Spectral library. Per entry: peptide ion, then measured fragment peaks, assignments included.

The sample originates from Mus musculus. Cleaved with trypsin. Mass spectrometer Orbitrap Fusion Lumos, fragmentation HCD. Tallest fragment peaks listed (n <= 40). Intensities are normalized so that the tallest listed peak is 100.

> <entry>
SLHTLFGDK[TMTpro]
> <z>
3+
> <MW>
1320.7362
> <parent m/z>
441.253
Mass;rel_int;annotation
110.071;21;imm H
120.081;96;imm F
145.061;4;int. GD-CO
173.056;6;int. GD
173.129;5;a2+
178.256;5;
178.266;4;
194.648;6;
199.108;11;
221.104;11;int. HT-H2O
226.164;5;y1++
227.103;5;
230.171;11;
239.114;12;int. HT
262.663;8;
283.678;4;y2++
305.215;31;intact tag
320.172;7;b3-H2O+
338.183;17;b3+
339.212;14;
362.236;14;
388.288;13;
395.204;6;
398.020;6;
421.220;25;b4-H2O+
439.230;23;b4+
447.326;10;
451.321;100;y1+
475.321;43;
518.363;7;
534.305;14;b5-H2O+
546.358;70;
552.315;6;b5+
562.353;6;
566.348;17;y2+
580.364;29;
617.430;5;
623.370;25;y3+
645.427;9;
677.416;17;
END
Match confidence: 99%

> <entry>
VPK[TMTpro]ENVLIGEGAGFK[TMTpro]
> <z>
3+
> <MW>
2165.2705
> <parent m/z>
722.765
Mass;rel_int;annotation
110.071;5;
178.260;29;
186.123;6;int. NV-CO
214.118;5;int. NV
230.170;10;
244.093;6;int. EN
305.215;9;intact tag
323.225;4;
343.162;5;int. ENV
370.736;7;b4-H2O++
376.288;14;
388.288;4;
404.283;100;
436.762;9;b5++
451.320;38;y1+
470.793;6;
472.299;27;
486.297;12;b6++
493.303;5;
518.363;18;
520.328;19;
528.841;22;
534.325;6;b7-NH3++
542.839;9;b7++
551.284;4;
568.309;6;
585.387;5;
598.389;13;y2+
629.431;5;b3+
655.411;30;y3+
681.395;6;
726.449;11;y4+
758.476;5;b4+
783.470;28;y5+
794.480;4;
912.514;8;y6+
969.533;40;y7+
1030.531;10;
1082.616;14;y8+
1195.701;5;y9+
END
Match confidence: 99%

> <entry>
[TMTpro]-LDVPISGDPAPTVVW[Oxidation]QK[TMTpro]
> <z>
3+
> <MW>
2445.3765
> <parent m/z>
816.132
Mass;rel_int;annotation
110.071;10;
141.102;7;int. PA-CO
169.097;10;int. PA
171.112;9;int. PT-CO
178.254;6;
178.263;43;
181.097;30;int. PT-H2O
183.149;6;
199.107;17;int. PT
230.170;19;
260.087;7;int. SGD
280.166;26;int. PIS-H2O
298.176;26;int. PIS
305.214;14;intact tag
349.186;8;
365.227;12;
369.250;6;
382.225;18;
388.288;7;
418.298;14;b1+
451.320;57;y1+
470.224;15;int. PISGD
533.325;68;b2+
548.372;7;
561.368;6;y2-H2O+
562.352;13;y2-NH3+
579.378;30;y2+
589.350;11;y7++
599.832;7;
604.399;12;a3+
632.394;100;b3+
729.446;10;b4+
763.443;58;y3-H2O+
781.452;14;y3+
842.529;21;b5+
880.521;32;y4+
929.560;7;b6+
1101.611;66;b8+
1177.686;13;y7+
1269.705;23;b10+
END
Match confidence: 90%

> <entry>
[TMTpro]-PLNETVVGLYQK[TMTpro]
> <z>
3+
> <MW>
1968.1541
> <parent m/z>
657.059
Mass;rel_int;annotation
102.055;9;imm E
120.081;9;
136.076;45;imm Y
178.263;17;
187.640;9;
230.171;13;
258.109;11;
287.082;10;
288.203;13;
305.215;21;intact tag
323.225;11;
379.722;17;
388.289;10;
412.728;18;
418.299;9;
421.241;53;
430.246;21;
451.321;100;y1+
470.776;40;
515.352;37;b2+
519.347;14;
561.370;10;y2-H2O+
562.352;25;y2-NH3+
579.380;55;y2+
618.375;12;
629.395;29;b3+
632.432;10;
689.416;15;
742.444;53;y3+
758.437;30;b4+
761.474;9;
841.475;45;b5-H2O+
855.528;10;y4+
859.486;45;b5+
912.549;28;y5+
940.544;10;b6-H2O+
958.555;31;b6+
1011.618;11;y6+
1057.618;9;b7+
1114.645;26;b8+
END
Match confidence: 99%